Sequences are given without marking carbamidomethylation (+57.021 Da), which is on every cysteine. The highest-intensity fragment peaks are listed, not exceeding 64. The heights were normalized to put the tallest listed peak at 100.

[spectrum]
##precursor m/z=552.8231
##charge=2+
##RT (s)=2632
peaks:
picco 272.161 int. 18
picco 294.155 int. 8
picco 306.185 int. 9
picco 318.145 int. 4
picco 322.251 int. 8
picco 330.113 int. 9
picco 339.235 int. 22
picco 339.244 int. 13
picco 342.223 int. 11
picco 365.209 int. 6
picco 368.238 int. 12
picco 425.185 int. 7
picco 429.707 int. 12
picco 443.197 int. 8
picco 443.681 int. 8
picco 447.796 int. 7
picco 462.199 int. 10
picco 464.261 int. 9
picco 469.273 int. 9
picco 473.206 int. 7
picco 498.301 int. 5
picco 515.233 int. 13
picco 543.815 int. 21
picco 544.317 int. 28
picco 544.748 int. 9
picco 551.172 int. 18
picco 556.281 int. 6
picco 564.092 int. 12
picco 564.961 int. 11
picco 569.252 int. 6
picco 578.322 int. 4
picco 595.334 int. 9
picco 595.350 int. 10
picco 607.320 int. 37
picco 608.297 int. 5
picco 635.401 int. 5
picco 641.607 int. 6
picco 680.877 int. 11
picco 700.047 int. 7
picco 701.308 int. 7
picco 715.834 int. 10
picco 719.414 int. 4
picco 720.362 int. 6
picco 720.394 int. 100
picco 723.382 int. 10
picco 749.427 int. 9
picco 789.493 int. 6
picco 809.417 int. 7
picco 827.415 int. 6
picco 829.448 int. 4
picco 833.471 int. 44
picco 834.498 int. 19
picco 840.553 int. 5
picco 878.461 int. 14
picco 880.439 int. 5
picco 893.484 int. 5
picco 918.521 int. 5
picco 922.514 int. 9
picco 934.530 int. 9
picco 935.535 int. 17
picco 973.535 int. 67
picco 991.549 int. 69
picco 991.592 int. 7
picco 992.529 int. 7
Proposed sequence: IGTLLDMTLK - confident, 99%
Modifications: none; Chemical formula: C49H89N11O15S; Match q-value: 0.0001; Neutral mass: 1103.632 Da
Assignments: [(720.394, "y6+"), (991.549, "y9+"), (973.535, "y9-H2O+"), (833.471, "y7+"), (607.320, "y5+"), (544.317, "precursor-NH3++"), (543.815, "precursor-H2O++"), (272.161, "b3+"), (595.350, "b6-H2O+"), (934.530, "y8+")]

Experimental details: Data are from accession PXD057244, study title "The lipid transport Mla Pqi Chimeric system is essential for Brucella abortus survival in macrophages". Sample organism: Brucella abortus. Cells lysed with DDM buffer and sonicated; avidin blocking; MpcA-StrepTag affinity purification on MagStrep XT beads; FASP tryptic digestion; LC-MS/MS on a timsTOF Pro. Sample conditions: material: cell lysate; extract: Strep-tag affinity pull-down of MpcA (MagStrep XT beads). The digest was prepared with trypsin. Measurements were performed with timsTOF Pro as the instrument.